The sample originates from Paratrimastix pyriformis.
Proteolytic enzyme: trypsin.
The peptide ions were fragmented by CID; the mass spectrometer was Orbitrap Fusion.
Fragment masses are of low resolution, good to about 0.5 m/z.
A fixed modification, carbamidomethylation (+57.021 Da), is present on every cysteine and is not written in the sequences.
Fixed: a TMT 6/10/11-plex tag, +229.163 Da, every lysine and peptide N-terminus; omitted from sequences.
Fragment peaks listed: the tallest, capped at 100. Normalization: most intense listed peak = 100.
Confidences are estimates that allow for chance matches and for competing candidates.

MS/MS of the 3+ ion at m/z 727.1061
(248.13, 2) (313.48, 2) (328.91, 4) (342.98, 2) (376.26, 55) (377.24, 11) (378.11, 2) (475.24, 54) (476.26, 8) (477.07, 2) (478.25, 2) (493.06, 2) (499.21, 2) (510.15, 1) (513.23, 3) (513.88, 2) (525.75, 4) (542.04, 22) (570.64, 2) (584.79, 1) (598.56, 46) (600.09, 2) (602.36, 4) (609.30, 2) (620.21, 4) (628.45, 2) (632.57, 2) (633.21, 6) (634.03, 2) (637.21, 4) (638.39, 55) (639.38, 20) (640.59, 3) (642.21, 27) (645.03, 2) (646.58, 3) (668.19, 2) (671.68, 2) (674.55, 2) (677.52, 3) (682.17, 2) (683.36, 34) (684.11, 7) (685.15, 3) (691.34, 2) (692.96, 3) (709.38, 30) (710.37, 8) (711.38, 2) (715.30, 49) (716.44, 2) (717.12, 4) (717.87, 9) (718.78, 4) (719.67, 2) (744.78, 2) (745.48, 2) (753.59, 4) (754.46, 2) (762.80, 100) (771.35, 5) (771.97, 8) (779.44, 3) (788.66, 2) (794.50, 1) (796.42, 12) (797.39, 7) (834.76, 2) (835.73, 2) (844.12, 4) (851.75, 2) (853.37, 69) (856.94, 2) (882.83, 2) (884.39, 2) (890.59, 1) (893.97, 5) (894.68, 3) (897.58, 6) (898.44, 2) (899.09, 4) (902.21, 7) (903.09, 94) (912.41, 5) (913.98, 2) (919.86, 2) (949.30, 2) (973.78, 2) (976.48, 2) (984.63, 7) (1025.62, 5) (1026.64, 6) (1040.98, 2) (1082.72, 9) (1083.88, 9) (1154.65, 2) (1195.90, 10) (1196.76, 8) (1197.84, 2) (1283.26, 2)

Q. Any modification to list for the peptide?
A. No modifications to list.

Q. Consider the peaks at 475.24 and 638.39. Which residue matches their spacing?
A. The distance between the peaks is 163.15, which fits the residue mass of tyrosine (Y), 163.06.

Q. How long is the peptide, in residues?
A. Residues: 16.

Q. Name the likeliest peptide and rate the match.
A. LLLDDLLGLSTSAYVK
Estimated confidence: 0.99
Close rivals: n/a

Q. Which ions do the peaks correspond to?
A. b(13)-H2O^2 (762.80) | b(14)^2 (853.37) | y(1) (376.26) | y(3) (638.39) | y(2) (475.24) | b(9)^2 (598.56) | b(11)-H2O^2 (683.36) | y(4) (709.38) | b(10)^2 (642.21) | b(8)^2 (542.04) | y(3) isotope (639.38) | y(5) (796.42) | y(1) isotope (377.24) | b(9) (1195.90) | b(8) (1082.72) | y(2) isotope (476.26) | y(4) isotope (710.37) | b(9) isotope (1196.76) | y(5) isotope (797.39) | y(7) (984.63) | y(6) (897.58) | b(7) (1025.62) | b(6) (912.41) | y(5)-NH3 (779.44) | y(6) isotope (898.44)